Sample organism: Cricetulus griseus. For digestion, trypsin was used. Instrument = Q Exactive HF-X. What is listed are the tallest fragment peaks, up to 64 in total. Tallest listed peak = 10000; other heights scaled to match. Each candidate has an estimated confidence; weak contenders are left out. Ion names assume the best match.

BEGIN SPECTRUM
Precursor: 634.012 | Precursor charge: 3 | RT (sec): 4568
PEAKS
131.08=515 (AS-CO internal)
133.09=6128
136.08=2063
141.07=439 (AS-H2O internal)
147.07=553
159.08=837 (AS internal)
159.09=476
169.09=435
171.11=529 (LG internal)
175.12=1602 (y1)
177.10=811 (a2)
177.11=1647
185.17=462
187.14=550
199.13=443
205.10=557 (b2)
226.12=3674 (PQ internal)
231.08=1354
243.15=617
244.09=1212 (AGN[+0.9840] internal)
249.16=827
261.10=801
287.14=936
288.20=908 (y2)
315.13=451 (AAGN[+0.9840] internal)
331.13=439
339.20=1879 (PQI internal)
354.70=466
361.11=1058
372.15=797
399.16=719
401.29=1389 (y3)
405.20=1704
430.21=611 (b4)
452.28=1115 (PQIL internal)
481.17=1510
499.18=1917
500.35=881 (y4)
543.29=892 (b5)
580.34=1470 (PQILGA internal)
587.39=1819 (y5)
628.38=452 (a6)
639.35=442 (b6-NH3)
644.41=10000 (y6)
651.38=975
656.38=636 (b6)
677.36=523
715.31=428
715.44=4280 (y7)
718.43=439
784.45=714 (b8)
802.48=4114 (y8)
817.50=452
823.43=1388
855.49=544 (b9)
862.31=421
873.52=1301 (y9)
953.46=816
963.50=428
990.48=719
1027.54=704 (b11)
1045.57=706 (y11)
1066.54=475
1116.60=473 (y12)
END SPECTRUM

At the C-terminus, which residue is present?
Arginine, written R.

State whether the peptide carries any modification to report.
Reportable modification: yes; deamidation on N11.

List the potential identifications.
1) GFPQILGAAGN[+0.9840]ASAGSVLLR, probability 0.95

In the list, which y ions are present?
y1, y2, y3, y4, y5, y6, y7, y8, y9, y11 and y12.

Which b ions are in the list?
b2, b4, b5, b6, b8, b9 and b11.

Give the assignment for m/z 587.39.
m/z 587.39, ion y5, the last 5 residues (SVLLR), charge 1+.